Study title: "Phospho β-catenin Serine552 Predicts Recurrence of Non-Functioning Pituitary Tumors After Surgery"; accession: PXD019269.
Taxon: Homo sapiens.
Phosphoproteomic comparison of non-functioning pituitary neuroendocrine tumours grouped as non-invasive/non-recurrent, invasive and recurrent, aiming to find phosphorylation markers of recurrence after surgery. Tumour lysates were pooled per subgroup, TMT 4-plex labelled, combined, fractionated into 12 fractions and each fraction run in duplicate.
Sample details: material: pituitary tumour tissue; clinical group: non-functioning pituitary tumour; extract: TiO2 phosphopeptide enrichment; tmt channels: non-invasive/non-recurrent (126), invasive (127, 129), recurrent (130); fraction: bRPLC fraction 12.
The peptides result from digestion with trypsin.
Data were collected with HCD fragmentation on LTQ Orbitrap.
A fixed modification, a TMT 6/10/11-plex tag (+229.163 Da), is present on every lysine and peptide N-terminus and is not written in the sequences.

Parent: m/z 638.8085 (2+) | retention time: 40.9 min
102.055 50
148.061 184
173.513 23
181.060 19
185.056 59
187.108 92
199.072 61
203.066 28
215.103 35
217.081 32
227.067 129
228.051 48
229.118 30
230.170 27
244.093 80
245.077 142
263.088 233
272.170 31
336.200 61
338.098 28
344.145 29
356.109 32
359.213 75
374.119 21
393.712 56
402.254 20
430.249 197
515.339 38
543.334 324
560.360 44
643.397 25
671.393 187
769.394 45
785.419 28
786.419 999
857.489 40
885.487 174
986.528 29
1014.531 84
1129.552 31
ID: EALQDVEDE
Assignment confidence: firm, 99%
Next best: nothing close
Modified residues: only the fixed ones; Formula: C50[13C]4H86N11[15N]O23; Theoretical neutral mass: 1275.6033 Da; Precursor mass error: -0.7 ppm; Share of listed intensity explained: 82%; Bond coverage: 8 of 8; Protein: 14-3-3 protein epsilon (YWHAE, P62258); Location: 245-253; Precursor neutral mass: 1275.602 Da
Marked peaks:
102.06	immonium E
148.06	y1
187.11	int(DV-CO)
215.10	int(DV)
229.12	int(VE)
230.17	tag ion
244.09	int(QD)
245.08	y2-H2O
263.09	y2
344.15	int(DVE)
359.21	b1
374.12	y3-H2O
402.25	a2
430.25	b2
515.34	a3
543.33	b3
643.40	a4
671.39	b4
769.39	b5-NH3
786.42	b5
857.49	a6
885.49	b6
1014.53	b7
1129.55	b8